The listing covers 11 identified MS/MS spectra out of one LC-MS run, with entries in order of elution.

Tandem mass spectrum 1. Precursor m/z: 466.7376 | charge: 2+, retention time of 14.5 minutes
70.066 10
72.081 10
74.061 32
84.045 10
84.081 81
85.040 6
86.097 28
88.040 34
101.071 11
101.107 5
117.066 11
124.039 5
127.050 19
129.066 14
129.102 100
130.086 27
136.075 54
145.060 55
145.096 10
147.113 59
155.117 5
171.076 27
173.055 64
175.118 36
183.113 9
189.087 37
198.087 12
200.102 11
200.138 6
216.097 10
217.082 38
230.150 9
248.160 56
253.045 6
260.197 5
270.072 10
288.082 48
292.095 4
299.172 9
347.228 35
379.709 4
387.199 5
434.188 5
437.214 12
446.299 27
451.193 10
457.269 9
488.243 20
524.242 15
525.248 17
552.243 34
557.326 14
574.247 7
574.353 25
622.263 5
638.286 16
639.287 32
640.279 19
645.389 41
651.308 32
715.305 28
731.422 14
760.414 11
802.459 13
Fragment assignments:
* 72.081 = imm. V
* 74.061 = imm. T
* 84.045 = imm. Q-NH3
* 84.081 = imm. K-NH3
* 88.040 = a1+
* 101.071 = imm. Q
* 101.107 = imm. K
* 129.102 = y1-H2O+
* 130.086 = y1-NH3+
* 145.060 = a2+
* 147.113 = y1+
* 173.055 = b2+
* 230.150 = y2-H2O+
* 248.160 = y2+
* 270.072 = b3-H2O+
* 288.082 = b3+
* 299.172 = int AQV
* 347.228 = y3+
* 446.299 = y4+
* 557.326 = y5-NH3+
* 574.353 = y5+
* 645.389 = y6+
* 760.414 = y7+
Top hit: DGDAQVVTK
Reliability: confident, 99%
Could also be: none found
Formula: C38H65N11O16 | Calculated monoisotopic mass: 931.4611 Da | Precursor error: -0.5 ppm | Taxon: Nasonia vitripennis
Likely interfering peptide: SGM[Oxidation]NSFDR, 2+, precursor 465.19. Ions: y1+ 175.118, b3+ 292.095, y3+ 437.214, y4+ 524.242, y5+ 638.286

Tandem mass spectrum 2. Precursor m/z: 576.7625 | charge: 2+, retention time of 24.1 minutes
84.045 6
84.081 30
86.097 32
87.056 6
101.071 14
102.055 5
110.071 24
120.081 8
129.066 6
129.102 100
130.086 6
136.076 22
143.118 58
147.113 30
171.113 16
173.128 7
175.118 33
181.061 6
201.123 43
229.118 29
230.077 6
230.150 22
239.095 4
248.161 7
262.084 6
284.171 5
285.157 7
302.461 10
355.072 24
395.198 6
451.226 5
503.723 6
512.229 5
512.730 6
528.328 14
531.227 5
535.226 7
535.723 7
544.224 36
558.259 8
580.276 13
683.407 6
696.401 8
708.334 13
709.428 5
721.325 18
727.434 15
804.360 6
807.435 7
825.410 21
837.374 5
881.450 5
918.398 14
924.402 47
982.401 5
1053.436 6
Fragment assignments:
* 84.045 = imm. E-H2O
* 101.071 = imm. Q
* 102.055 = imm. E
* 120.081 = imm. F
* 175.118 = y1+
* 201.123 = a2+
* 229.118 = b2+
* 451.226 = y3+
* 580.276 = y4+
* 708.334 = y5+
* 837.374 = y6+
* 924.402 = y7+
* 1053.436 = y8+
Top hit: VESEQEFER
Reliability: confident, 99%
Could also be: none found
Formula: C48H73N13O20 | Calculated monoisotopic mass: 1151.5095 Da | Precursor error: +0.8 ppm
Likely interfering peptide: AVNM[Oxidation]YYM[Oxidation]TK, 2+, precursor 576.76. Ions: y1+ 147.113, b2+ 171.113, y2+ 248.161, b3+ 285.157, y3+ 395.198, y4+ 558.259, y5+ 721.325, y7+ 982.401

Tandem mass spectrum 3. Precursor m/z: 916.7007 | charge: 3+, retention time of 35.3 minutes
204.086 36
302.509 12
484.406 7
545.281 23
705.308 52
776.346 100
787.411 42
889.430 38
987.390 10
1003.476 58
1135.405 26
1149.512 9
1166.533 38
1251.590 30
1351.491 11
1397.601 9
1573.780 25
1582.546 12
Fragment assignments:
* 545.281 = y4+
* 705.308 = y5+
* 776.346 = y6+
* 889.430 = y7+
* 1003.476 = y8+
* 1135.405 = b9+
* 1149.512 = y9-NH3+
* 1166.533 = y9+
* 1351.491 = b11+
* 1397.601 = y11+
* 1582.546 = b13+
Top hit: C[Carbamidomethyl]ERPEC[Carbamidomethyl]TSDSEC[Carbamidomethyl]AYNLAC[Carbamidomethyl]QNQR
Reliability: probable, 90%
Could also be: none found
Formula: C105H166N36O43S4 | Calculated monoisotopic mass: 2747.0792 Da | Precursor error: +0.4 ppm | Taxon: Nasonia vitripennis

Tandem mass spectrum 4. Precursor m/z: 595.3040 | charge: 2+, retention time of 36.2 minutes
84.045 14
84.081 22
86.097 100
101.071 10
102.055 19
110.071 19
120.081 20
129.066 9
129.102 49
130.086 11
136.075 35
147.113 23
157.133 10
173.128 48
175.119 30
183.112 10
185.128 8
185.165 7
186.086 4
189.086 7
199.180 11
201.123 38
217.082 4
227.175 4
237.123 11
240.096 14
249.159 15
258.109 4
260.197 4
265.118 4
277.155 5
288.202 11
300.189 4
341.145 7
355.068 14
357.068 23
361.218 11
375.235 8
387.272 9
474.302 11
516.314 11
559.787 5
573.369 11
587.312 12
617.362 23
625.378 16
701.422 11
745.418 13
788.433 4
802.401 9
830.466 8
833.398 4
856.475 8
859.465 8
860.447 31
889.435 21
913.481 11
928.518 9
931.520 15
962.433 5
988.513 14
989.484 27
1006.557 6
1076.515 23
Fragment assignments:
* 84.045 = imm. E-H2O
* 86.097 = imm. L/I
* 101.071 = imm. Q
* 102.055 = imm. E
* 173.128 = a2+
* 175.119 = y1+
* 183.112 = b2-H2O+
* 201.123 = b2+
* 288.202 = y2+
* 387.272 = y3+
* 516.314 = y4+
* 617.362 = y5+
* 745.418 = y6+
* 860.447 = y7+
* 989.484 = y8+
* 1076.515 = y9+
Top hit: LSEDQTEVLR
Reliability: confident, 99%
Could also be: none found
Formula: C49H84N14O20 | Calculated monoisotopic mass: 1188.5986 Da | Precursor error: -4.4 ppm | Taxon: Nasonia vitripennis

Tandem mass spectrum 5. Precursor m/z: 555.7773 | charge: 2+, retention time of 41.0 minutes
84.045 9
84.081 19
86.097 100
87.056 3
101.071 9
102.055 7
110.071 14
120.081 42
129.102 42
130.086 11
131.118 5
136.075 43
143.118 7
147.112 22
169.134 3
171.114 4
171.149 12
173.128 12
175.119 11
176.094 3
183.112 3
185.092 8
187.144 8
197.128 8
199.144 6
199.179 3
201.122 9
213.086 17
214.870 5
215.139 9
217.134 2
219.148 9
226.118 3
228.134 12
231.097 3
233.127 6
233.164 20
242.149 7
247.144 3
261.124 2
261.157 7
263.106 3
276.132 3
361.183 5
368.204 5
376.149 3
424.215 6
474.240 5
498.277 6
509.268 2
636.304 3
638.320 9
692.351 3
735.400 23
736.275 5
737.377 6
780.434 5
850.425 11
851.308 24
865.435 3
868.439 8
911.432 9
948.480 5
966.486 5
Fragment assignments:
* 84.081 = imm. K-NH3
* 86.097 = imm. L/I
* 87.056 = imm. N
* 129.102 = y1-H2O+
* 130.086 = y1-NH3+
* 136.075 = imm. Y
* 147.112 = y1+
* 233.127 = a2+
* 261.124 = b2+
* 261.157 = y2+
* 368.204 = y6++
* 376.149 = b3+
* 424.215 = y3+
* 474.240 = y8++
* 735.400 = y6+
* 850.425 = y7+
Top hit: YPDPTLYNK
Reliability: confident, 99%
Could also be: none found
Formula: C52H75N11O16 | Calculated monoisotopic mass: 1109.5393 Da | Precursor error: +0.6 ppm

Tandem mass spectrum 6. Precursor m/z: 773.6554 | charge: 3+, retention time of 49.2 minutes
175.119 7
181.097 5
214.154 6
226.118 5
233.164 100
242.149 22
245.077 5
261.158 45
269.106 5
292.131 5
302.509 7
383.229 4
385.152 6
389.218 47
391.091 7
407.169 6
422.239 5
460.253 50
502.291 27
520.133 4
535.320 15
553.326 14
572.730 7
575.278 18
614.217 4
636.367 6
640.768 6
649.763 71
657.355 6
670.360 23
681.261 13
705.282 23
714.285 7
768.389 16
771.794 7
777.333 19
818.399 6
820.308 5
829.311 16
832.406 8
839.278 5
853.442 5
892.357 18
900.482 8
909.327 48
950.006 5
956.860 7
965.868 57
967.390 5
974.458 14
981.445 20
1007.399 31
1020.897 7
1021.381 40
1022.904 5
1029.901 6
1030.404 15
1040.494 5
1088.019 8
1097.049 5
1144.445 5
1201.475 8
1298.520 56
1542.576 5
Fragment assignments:
* 175.119 = y1+
* 214.154 = int LQ-CO
* 233.164 = a2+
* 242.149 = int LQ
* 245.077 = int DE
* 261.158 = b2+
* 389.218 = b3+
* 391.091 = int C[Carbamidomethyl]DD
* 407.169 = int PGHD
* 460.253 = y4+
* 520.133 = int C[Carbamidomethyl]DDE
* 572.730 = y10++
* 575.278 = y5+
* 640.768 = y12-H2O++
* 649.763 = y12++
* 705.282 = b12-H2O++
* 714.285 = b12++
* 771.794 = y14++
* 777.333 = y7+
* 820.308 = y15-H2O++
* 829.311 = y15++
* 892.357 = y8+
* 909.327 = y16++
* 956.860 = y17-H2O++
* 965.868 = y17++
* 1007.399 = y9+
* 1020.897 = y18-H2O++
* 1021.381 = y18-NH3++
* 1029.901 = y18++
* 1144.445 = y10+
* 1201.475 = y11+
* 1298.520 = y12+
* 1542.576 = y14+
Top hit: FLQLC[Carbamidomethyl]DDEPGHDDSDDSPTR
Reliability: confident, 99%
Could also be: none found
Formula: C94H139N27O40S | Calculated monoisotopic mass: 2317.9393 Da | Precursor error: +2.2 ppm | Taxon: Nasonia vitripennis

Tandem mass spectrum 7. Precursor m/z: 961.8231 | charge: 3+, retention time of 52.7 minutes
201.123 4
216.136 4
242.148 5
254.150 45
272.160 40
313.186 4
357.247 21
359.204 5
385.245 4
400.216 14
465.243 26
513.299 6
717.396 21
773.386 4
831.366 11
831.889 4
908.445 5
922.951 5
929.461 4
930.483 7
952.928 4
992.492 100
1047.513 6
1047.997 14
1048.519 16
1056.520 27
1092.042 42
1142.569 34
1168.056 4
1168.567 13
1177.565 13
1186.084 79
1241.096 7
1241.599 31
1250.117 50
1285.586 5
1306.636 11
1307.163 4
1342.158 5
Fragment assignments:
* 201.123 = b2+
* 242.148 = int LQ
* 254.150 = b3-H2O+
* 272.160 = b3+
* 313.186 = int ALQ
* 357.247 = a4+
* 359.204 = y6++
* 385.245 = b4+
* 400.216 = int SALQ
* 465.243 = y8++
* 513.299 = b5+
* 717.396 = y6+
* 908.445 = y17++
* 992.492 = y19++
* 1047.513 = y20-H2O++
* 1047.997 = y20-NH3++
* 1056.520 = y20++
* 1092.042 = y21++
* 1142.569 = y22++
* 1177.565 = y23-NH3++
* 1186.084 = y23++
* 1241.096 = y24-H2O++
* 1241.599 = y24-NH3++
* 1250.117 = y24++
* 1306.636 = y25++
* 1342.158 = y26++
Top hit: ISALQSTAQPANNLSNGSSIPDEGSLRR
Reliability: probable, 90%
Could also be: none found
Formula: C118H199N39O45 | Calculated monoisotopic mass: 2882.4482 Da | Precursor error: -0.3 ppm | Taxon: Nasonia vitripennis

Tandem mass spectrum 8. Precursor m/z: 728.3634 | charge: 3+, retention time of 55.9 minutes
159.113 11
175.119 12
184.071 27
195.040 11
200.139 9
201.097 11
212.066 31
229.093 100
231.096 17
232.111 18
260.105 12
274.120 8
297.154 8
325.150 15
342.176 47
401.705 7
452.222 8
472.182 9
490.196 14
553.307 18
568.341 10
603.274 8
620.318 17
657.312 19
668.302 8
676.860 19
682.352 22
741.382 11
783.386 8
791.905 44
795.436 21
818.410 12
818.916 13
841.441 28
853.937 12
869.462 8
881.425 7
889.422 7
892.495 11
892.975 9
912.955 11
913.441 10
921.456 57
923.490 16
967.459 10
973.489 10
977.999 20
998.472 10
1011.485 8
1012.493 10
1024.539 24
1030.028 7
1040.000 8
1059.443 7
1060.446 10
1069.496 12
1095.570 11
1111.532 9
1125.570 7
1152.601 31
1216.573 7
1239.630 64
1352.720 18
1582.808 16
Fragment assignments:
* 201.097 = a2+
* 212.066 = b2-NH3+
* 229.093 = b2+
* 231.096 = int TE
* 232.111 = int C[Carbamidomethyl]V-CO
* 260.105 = int C[Carbamidomethyl]V
* 274.120 = int IC[Carbamidomethyl]
* 325.150 = b3-NH3+
* 342.176 = b3+
* 490.196 = int C[Carbamidomethyl]VTE
* 553.307 = y4+
* 620.318 = y11++
* 676.860 = y12++
* 682.352 = y5+
* 741.382 = y13++
* 783.386 = y14-NH3++
* 791.905 = y14++
* 795.436 = y6+
* 841.441 = y15++
* 921.456 = y16++
* 923.490 = y7+
* 977.999 = y17++
* 1024.539 = y8+
* 1095.570 = y9+
* 1152.601 = y10+
* 1239.630 = y11+
* 1352.720 = y12+
* 1582.808 = y14+
Top hit: NNIC[Carbamidomethyl]VTEISGATQLESYRK
Reliability: confident, 99%
Could also be: none found
Formula: C91H151N27O33S | Calculated monoisotopic mass: 2182.0688 Da | Precursor error: -0.2 ppm | Taxon: Nasonia vitripennis

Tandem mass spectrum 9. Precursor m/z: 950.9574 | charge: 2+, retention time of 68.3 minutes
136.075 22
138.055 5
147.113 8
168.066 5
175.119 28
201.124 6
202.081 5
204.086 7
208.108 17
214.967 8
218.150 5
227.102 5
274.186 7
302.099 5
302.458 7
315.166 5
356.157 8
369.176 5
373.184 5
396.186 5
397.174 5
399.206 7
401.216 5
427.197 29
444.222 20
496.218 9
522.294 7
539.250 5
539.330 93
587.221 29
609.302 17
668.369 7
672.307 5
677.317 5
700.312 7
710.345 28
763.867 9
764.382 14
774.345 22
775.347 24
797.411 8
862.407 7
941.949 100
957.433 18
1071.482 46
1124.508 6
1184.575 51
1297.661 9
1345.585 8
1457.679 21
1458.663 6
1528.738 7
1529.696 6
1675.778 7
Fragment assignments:
* 175.119 = y1+
* 208.108 = b2-H2O+
* 227.102 = int EP
* 274.186 = y2+
* 356.157 = b3-NH3+
* 373.184 = b3+
* 427.197 = b4-NH3+
* 444.222 = b4+
* 522.294 = y5-NH3+
* 539.330 = y5+
* 587.221 = b5-NH3+
* 668.369 = y6+
* 700.312 = b6-NH3+
* 797.411 = y7+
* 941.949 = p-H2O++
* 957.433 = y8+
* 1071.482 = y9+
* 1184.575 = y10+
* 1297.661 = y11+
* 1457.679 = y12+
* 1528.738 = y13+
* 1675.778 = y14+
Top hit: QPFAC[Carbamidomethyl]IINC[Carbamidomethyl]EEPPAVR
Reliability: confident, 99%
Could also be: none found
Formula: C82H129N23O25S2 | Calculated monoisotopic mass: 1899.8971 Da | Precursor error: +1.6 ppm | Taxon: Nasonia vitripennis

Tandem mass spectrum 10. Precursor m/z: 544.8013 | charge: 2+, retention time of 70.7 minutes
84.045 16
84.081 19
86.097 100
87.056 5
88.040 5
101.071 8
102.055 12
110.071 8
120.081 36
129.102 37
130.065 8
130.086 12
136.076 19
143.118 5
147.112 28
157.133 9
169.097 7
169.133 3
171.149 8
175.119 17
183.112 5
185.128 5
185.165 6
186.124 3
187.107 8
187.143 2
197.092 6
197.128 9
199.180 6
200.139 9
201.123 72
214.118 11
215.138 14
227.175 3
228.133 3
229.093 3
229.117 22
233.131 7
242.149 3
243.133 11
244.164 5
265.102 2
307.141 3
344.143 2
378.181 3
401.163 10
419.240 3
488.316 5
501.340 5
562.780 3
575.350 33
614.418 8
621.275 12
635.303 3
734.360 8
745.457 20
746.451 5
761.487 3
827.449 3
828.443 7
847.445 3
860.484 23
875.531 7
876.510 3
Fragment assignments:
* 86.097 = imm. L/I
* 88.040 = a1+
* 175.119 = y1+
* 201.123 = a2+
* 229.117 = b2+
* 344.143 = b3+
* 401.163 = b4+
* 488.316 = y4+
* 575.350 = y5+
* 745.457 = y7+
* 860.484 = y8+
Top hit: DLDGISTVLR
Reliability: confident, 99%
Could also be: none found
Formula: C46H81N13O17 | Calculated monoisotopic mass: 1087.5873 Da | Precursor error: +0.7 ppm
Likely interfering peptide: ELILGWAC[Carbamidomethyl]K, 2+, precursor 545.29. Ions: y1+ 147.112, b2+ 243.133, y2+ 307.141, y3+ 378.181, y5+ 621.275, y6+ 734.360, y7+ 847.445

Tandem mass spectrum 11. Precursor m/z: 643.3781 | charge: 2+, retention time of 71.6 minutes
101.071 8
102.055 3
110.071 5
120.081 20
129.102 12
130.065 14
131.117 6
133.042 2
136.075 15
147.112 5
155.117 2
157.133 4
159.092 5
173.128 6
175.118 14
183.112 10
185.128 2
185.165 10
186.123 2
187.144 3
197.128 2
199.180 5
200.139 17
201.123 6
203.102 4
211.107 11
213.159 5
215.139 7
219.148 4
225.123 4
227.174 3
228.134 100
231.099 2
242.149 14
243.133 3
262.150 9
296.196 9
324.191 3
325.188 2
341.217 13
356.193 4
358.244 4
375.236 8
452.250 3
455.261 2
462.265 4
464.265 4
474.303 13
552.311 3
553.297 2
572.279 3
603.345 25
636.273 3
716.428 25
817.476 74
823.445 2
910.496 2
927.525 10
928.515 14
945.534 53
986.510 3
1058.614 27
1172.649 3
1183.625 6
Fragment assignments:
* 101.071 = imm. Q
* 102.055 = imm. E
* 173.128 = int LS-CO
* 175.118 = y1+
* 183.112 = int LS-H2O
* 185.165 = int VL-CO
* 187.144 = int TI-CO
* 197.128 = int TI-H2O
* 200.139 = a2+
* 201.123 = int LS
* 211.107 = b2-NH3+
* 213.159 = int VL
* 215.139 = int TI
* 225.123 = int IE-H2O
* 228.134 = b2+
* 242.149 = int IQ
* 243.133 = int IE
* 262.150 = y2+
* 324.191 = b3-NH3+
* 341.217 = b3+
* 356.193 = int NIQ
* 375.236 = y3+
* 452.250 = b4-NH3+
* 464.265 = y8-H2O++
* 474.303 = y4+
* 552.311 = b5-H2O+
* 553.297 = b5-NH3+
* 603.345 = y5+
* 716.428 = y6+
* 817.476 = y7+
* 927.525 = y8-H2O+
* 928.515 = y8-NH3+
* 945.534 = y8+
* 1058.614 = y9+
* 1172.649 = y10+
Top hit: LNIQTIEVLSR
Reliability: confident, 99%
Could also be: none found
Formula: C56H100N16O18 | Calculated monoisotopic mass: 1284.7402 Da | Precursor error: +1.2 ppm | Taxon: Nasonia vitripennis

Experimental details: Derived from Nasonia vitripennis. Proteins were subjected to digestion with trypsin. These spectra were measured on Q Exactive HF.